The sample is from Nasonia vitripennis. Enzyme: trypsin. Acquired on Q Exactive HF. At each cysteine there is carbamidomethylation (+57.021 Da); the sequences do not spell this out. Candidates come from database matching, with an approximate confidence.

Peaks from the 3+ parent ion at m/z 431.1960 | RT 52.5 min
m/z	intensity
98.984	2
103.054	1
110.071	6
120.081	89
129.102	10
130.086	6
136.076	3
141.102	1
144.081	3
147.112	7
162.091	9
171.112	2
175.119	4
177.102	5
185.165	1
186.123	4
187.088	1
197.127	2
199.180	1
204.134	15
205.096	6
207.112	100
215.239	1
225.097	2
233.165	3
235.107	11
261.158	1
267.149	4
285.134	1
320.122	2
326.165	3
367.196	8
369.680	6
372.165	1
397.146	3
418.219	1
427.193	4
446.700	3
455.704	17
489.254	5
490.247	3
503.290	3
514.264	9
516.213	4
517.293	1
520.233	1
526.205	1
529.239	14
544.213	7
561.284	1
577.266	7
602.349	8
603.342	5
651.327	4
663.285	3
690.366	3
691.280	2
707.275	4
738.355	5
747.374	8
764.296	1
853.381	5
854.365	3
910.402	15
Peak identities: {"y1 +K": 147.112, "y2 +G": 204.134, "y3 +Y": 367.196, "y4 +F": 514.264, "y5 +H": 651.327, "y5^2": 326.165, "y6 +S": 738.355, "y6^2": 369.680, "y7 +D": 853.381, "y7^2": 427.193, "y8 +G": 910.402, "y8^2": 455.704, "y9^2 +F": 529.239, "b2 +SF": 235.107, "y1-18": 129.102, "y1-17": 130.086, "y2-18": 186.123, "y8-18^2": 446.700, "y9-18^2": 520.233, "a2": 207.112, "int FG-28": 177.102, "int FG": 205.096, "int SH": 225.097, "int HF": 285.134, "int FGD": 320.122, "int SHF": 372.165, "int GDSH": 397.146, "immonium H": 110.071, "immonium F": 120.081, "immonium Y": 136.076}
Best match: SFFGDSHFYGK
Assignment confidence: 99%
Molecular formula: C62H78N14O17
Calculated mass: 1290.5669 Da
Precursor error: -0.6 ppm
Explained intensity: 78%
Backbone bonds with an ion: 9 of 10
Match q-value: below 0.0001
Neutral mass: 1290.566 Da
Stretches of unproven order: S1-F2